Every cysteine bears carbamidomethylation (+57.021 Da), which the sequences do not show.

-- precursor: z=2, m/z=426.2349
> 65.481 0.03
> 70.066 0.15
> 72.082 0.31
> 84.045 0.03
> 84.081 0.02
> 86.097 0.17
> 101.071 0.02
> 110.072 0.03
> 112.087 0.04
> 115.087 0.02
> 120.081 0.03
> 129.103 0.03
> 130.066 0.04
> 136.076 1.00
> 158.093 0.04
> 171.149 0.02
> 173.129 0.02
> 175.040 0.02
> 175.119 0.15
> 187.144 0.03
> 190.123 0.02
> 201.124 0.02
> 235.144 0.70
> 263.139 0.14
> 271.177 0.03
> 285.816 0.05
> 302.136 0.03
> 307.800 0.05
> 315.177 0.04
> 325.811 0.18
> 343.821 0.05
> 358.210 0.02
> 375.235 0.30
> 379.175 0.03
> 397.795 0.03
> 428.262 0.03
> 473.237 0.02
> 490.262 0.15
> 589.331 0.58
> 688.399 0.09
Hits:
  YVVDSLR: 0.99
Formula: C38H62N10O12; Precursor mass error: +0.4 ppm; Intensity explained: 80%; Measured neutral mass: 850.455 Da
Explained peaks: imm. V 72.082, imm. L/I 86.097, imm. R-NH3 112.087, imm. Y 136.076, y1-NH3 158.093, internal SL-CO 173.129, y1 175.119, internal SL 201.124, a2 235.144, b2 263.139, y2-NH3 271.177, internal VDS 302.136, y3-NH3 358.210, y3 375.235, y4-NH3 473.237, y4 490.262, y5 589.331, y6 688.399

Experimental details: Enzyme used for proteolysis: trypsin. The method of fragmentation was HCD.